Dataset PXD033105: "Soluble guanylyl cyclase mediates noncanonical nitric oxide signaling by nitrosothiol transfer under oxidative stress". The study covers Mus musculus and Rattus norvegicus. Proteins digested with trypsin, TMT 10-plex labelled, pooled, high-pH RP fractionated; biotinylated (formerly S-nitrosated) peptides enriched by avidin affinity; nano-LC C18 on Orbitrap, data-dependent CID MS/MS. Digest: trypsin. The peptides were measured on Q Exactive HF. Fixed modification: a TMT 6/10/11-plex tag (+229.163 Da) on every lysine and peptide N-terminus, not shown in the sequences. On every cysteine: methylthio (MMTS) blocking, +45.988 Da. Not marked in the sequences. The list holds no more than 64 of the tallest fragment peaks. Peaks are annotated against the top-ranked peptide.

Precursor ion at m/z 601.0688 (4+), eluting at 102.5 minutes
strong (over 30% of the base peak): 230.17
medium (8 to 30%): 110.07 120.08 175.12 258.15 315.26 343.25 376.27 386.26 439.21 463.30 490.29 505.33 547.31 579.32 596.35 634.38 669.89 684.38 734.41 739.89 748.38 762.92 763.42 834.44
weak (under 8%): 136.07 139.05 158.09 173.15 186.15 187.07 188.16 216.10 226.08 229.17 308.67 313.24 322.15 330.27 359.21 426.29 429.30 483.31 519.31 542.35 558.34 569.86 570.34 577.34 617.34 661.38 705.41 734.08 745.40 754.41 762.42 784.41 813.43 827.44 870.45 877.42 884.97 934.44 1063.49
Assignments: 376.27 is y1+, 463.30 is y2+, 577.34 is y3+, 834.44 is y6+, 596.35 is y7++, 669.89 is y8++, 734.41 is y9++, 762.92 is y10++, 827.44 is y11++, 343.25 is b1+, 490.29 is b2+, 547.31 is b3+, 748.38 is b5+, 877.42 is b6+, 934.44 is b7+, 1063.49 is b8+, 784.41 is b10++, 617.34 is y4-NH3+, 745.40 is y5-H2O+, 661.38 is y8-NH3++, 754.41 is y10-NH3++, 426.29 is b2-CH4SO+, 483.31 is b3-CH4SO+, 570.34 is b4-CH4SO+, 684.38 is b5-CH4SO+, 813.43 is b6-CH4SO+, 870.45 is b7-CH4SO+, 315.26 is a1+, 519.31 is a3+, 187.07 is int. EG, 429.30 is int. KA, 505.33 is int. FK, 558.34 is int. KAE, 634.38 is int. EFK, 705.41 is int. EFKA, 120.08 is immonium F, 230.17 is cleaved tag, 763.42 is y10++ isotope
Top candidate: LM[Oxidation]GSNEGEFKAEGNSK
Est. probability: 99%
Alternative assignments: -
Modifications: oxidation on M2 | Calculated monoisotopic mass: 2400.2564 Da | Precursor error: -4.3 ppm